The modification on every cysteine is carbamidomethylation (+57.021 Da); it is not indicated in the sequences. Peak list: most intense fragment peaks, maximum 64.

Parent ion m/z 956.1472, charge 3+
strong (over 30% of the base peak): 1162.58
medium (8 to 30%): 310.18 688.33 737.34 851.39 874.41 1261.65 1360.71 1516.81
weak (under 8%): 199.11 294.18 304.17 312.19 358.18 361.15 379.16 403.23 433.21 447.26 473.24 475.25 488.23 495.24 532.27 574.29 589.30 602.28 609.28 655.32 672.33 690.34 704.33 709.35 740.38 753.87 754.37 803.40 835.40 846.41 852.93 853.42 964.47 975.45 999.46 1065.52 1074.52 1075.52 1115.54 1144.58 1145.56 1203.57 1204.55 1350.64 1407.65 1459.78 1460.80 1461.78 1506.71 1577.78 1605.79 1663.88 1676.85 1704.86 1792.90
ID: SNRHNQHTVEFGVVVPTIYNTYYK
Match probability: 0.99
PTMs: none
Molecular formula: C130H192N36O38
Theoretical neutral mass: 2865.4198 Da
Matched intensity: 91%
Cleavages seen: 20 of 23
Measured neutral mass: 2865.420 Da
Residues whose order the peaks leave open: S1-R3, Y23-K24
Interpreted peaks:
199.11,internal-PT
294.18,internal-PTI-H2O
304.17,internal-FGV
310.18,y2
312.19,internal-PTI
358.18,b3
361.15,internal-YNT-H2O
379.16,internal-YNT
403.23,internal-FGVV
433.21,internal-VEFG
473.24,y3
475.25,internal-PTIY
488.23,b8²⁺
495.24,b4
574.29,y4
589.30,internal-PTIYN
602.28,b10²⁺
609.28,b5
688.33,y5
690.34,internal-PTIYNT
704.33,b12²⁺
709.35,a6
737.34,b6
753.87,b13²⁺
754.37,b13²⁺ M+1
803.40,b14²⁺
846.41,a7
851.39,y6
852.93,b15²⁺
874.41,b7
964.47,y7
975.45,b8
1065.52,y8
1074.52,b9
1075.52,b9 M+1
1144.58,y9-H2O
1145.56,y9-NH3
1162.58,y9
1203.57,b10
1261.65,y10
1350.64,b11
1360.71,y11
1407.65,b12
1459.78,y12
1506.71,b13
1516.81,y13
1605.79,b14
1663.88,y14
1704.86,b15
1792.90,y15

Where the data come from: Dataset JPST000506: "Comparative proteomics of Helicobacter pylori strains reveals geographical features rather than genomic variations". Sample details: organism: Helicobacter pylori. Proteins were proteolysed with trypsin.